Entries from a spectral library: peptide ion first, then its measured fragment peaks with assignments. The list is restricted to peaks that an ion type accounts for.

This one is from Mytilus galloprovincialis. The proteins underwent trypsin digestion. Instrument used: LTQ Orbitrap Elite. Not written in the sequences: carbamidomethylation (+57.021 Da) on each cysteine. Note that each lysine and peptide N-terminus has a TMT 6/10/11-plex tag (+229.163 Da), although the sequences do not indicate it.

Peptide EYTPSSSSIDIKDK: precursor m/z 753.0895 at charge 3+
230.170[100] "tag ion"
623.323[61] "b3"
376.275[48] "y1"
1296.607[48] "b10"
789.389[38] "b5-H2O"
359.213[35] "b1"
522.276[23] "b2"
1634.932[20] "y11"
595.330[16] "a3"
331.217[15] "a1"
1068.500[13] "b8"
491.302[13] "y2"
848.556[12] "y3"
1076.666[11] "y5"
136.075[11] "Y immonium"
494.280[9] "a2"
981.461[8] "b7"
807.407[7] "b5"
961.641[6] "y4"
Reliability: 99%

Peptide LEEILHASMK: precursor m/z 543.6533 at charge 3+
601.340[100] "b3"
110.071[97] "H immonium"
714.423[73] "b4"
827.508[55] "b5"
665.386[50] "y4"
594.349[47] "y3"
802.446[19] "y5"
230.170[16] "tag ion"
686.429[16] "a4"
376.276[15] "y1"
573.345[15] "a3"
507.316[14] "y2"
472.297[14] "b2"
799.512[9] "a5"
209.103[9] "int(HA)"
104.053[7] "M immonium"
343.256[6] "b1"
181.109[5] "int(HA-CO)"
102.055[4] "E immonium"
251.150[4] "int(LH)"
444.305[4] "a2"
315.261[3] "a1"
Reliability: 99%

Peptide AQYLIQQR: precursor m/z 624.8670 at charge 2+
230.170[100] "tag ion"
592.329[82] "b3"
705.413[79] "b4"
429.266[40] "b2"
175.119[32] "y1"
818.498[31] "b5"
948.524[24] "y7"
301.207[19] "b1"
820.468[19] "y6"
564.338[16] "a3"
136.076[15] "Y immonium"
677.417[15] "a4"
101.071[11] "Q immonium"
286.151[11] "y2-NH3"
273.213[10] "a1"
657.404[8] "y5"
946.550[8] "b6"
158.092[8] "y1-NH3"
431.236[8] "y3"
544.320[7] "y4"
414.209[7] "y3-NH3"
405.213[6] "int(QYL)"
401.272[5] "a2"
303.178[5] "y2"
Reliability: 99%